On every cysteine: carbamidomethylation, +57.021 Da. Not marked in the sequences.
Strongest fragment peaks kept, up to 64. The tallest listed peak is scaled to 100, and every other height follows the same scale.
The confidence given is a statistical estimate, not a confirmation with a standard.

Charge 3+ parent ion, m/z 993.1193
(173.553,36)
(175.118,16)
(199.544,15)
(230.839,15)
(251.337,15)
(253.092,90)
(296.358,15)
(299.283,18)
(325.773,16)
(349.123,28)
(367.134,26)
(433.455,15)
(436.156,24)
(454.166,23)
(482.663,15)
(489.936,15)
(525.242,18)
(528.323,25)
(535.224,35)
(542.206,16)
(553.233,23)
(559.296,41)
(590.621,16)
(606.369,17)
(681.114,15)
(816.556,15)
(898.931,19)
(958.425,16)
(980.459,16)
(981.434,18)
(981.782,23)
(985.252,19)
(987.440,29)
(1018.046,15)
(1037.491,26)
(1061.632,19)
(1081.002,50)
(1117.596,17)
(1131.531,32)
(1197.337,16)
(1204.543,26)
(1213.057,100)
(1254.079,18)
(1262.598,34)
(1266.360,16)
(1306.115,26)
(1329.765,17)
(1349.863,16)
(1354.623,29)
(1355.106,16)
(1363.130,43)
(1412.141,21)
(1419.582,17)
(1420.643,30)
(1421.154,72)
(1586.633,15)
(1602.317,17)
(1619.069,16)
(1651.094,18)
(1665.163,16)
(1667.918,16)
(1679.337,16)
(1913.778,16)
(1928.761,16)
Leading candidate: HDNSVYTSNYGVYGSTDMSSQRKPQR - 0.99
Modifications: none
Theoretical neutral mass: 2976.3420 Da
Explained intensity: 61%
Backbone bonds with an ion: 13 of 25
Residues the ladder does not order: G11-D17, M18-R22, K23-Q25
Fragment annotation: {"y1": 175.12, "y4": 528.32, "y9": 1117.60, "y9++": 559.30, "y16++": 898.93, "y17++": 980.46, "y18++": 1037.49, "y19++": 1081.00, "y20++": 1131.53, "y21++": 1213.06, "y22++": 1262.60, "y23++": 1306.12, "y24++": 1363.13, "y25++": 1420.64, "b2": 253.09, "b3": 367.13, "b4": 454.17, "b5": 553.23, "y21-NH3++": 1204.54, "y22-NH3++": 1254.08, "y24-NH3++": 1354.62, "y25-NH3++": 1412.14, "b3-H2O": 349.12, "b4-H2O": 436.16, "b5-H2O": 535.22, "a5": 525.24, "precursor-NH3+++": 987.44, "y25++ 13C": 1421.15}

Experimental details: Protein digestion was performed with trypsin. Instrument = Orbitrap Fusion.